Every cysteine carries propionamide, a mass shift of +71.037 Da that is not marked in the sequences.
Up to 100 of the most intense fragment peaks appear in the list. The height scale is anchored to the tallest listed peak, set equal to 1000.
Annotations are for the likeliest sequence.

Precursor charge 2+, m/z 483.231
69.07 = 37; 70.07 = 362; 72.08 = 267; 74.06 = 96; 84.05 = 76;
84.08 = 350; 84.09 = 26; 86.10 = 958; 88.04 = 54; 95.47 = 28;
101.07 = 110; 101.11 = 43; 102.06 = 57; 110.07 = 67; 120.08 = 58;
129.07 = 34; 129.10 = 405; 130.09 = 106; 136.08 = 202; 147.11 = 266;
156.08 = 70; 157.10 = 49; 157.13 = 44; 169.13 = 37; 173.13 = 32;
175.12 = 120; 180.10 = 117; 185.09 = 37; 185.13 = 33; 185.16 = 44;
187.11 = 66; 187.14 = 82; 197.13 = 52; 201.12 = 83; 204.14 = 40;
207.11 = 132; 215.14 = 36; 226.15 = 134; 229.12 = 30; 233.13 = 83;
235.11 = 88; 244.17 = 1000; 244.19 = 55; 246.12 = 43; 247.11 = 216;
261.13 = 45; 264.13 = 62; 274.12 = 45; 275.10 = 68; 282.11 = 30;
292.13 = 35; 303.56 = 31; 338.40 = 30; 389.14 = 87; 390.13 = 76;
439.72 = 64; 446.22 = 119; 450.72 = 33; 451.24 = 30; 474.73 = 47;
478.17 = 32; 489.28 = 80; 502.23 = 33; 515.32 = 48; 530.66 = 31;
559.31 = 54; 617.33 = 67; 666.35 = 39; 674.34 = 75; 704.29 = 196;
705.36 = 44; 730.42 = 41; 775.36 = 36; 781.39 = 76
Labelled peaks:
- 70.07: imm. P
- 84.05: imm. Q-NH3
- 84.08: imm. K-NH3
- 86.10: imm. L/I
- 88.04: imm. D
- 101.07: a1
- 101.11: imm. K
- 129.10: y1-H2O
- 130.09: y1-NH3
- 136.08: imm. Y
- 147.11: y1
- 173.13: int(IS-CO)
- 201.12: int(IS)
- 226.15: y2-H2O
- 229.12: int(DI)
- 244.17: y2
- 264.13: a2
- 274.12: b2-H2O
- 275.10: b2-NH3
- 292.13: b2
- 389.14: b3-H2O
- 390.13: b3-NH3
- 446.22: y4
- 474.73: p-NH3^2
- 502.23: b4-H2O
- 559.31: y5
- 674.34: y6
- 704.29: b6-H2O
Possible identities:
* QYDISDPK (very high, 99%)
Explained intensity: 64%
Bonds covered: 5 of 7
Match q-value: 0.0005
Precursor neutral mass: 964.447 Da

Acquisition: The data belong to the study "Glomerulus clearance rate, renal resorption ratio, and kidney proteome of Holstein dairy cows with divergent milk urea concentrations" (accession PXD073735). Material from Bos taurus was analysed. Sample details: strain: German Holstein; material: kidney cortex and medulla; medium: total mixed ration, 15% crude protein. Digested with trypsin. Spectra from Q Exactive HF.